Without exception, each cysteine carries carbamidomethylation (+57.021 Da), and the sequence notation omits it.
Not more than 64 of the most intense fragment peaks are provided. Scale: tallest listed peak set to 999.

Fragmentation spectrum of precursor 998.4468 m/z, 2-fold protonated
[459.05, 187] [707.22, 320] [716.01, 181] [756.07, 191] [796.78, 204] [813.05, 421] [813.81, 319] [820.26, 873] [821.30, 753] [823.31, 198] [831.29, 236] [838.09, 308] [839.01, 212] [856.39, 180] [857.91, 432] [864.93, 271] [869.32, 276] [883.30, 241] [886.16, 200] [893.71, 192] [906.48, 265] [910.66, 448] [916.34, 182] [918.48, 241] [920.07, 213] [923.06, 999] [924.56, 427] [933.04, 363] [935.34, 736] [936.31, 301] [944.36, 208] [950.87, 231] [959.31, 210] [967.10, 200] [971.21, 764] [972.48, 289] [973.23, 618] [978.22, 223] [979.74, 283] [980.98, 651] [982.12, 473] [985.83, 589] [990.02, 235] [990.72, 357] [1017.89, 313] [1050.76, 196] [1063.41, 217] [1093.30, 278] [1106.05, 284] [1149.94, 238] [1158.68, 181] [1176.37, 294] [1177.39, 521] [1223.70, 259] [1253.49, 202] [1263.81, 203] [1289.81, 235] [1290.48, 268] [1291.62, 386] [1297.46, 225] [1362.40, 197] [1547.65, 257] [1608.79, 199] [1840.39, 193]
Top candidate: (pyro)-QFISCSINKDIEENCR (0.99)
Modifications: cyclisation to pyroglutamate on the N-terminus
Explained intensity: 24%
Backbone bonds with an ion: 11 of 15
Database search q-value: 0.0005
Measured neutral mass: 1994.879 Da
Fragment annotation: 820.26 y6; 935.34 y7; 1177.39 y9; 813.05 y13++; 707.22 y5; 936.31 y7 iso1; 1176.37 b10; 869.32 y14++; 1290.48 y10; 1547.65 b13; 831.29 b14++; 1063.41 y8; 459.05 b4; 916.34 b8-NH3

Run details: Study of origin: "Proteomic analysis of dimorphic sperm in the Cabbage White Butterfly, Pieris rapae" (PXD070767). Sample: Pieris rapae rapae. Sperm from ejaculatory duct separated by panning in PBS with protease inhibitor, pelleted; tryptic peptides on 50 cm PepMap C18, 240 min gradient, Orbitrap Fusion Lumos DDA positive mode, CID MS2; label-free quantification in Proteome Discoverer 2.4. Recorded for this sample: health: wild-caught adult male. Cleaved with trypsin. The peptide ions were fragmented by CID; the mass spectrometer was Orbitrap Fusion Lumos. Fragment masses are of low resolution, good to about 0.5 m/z.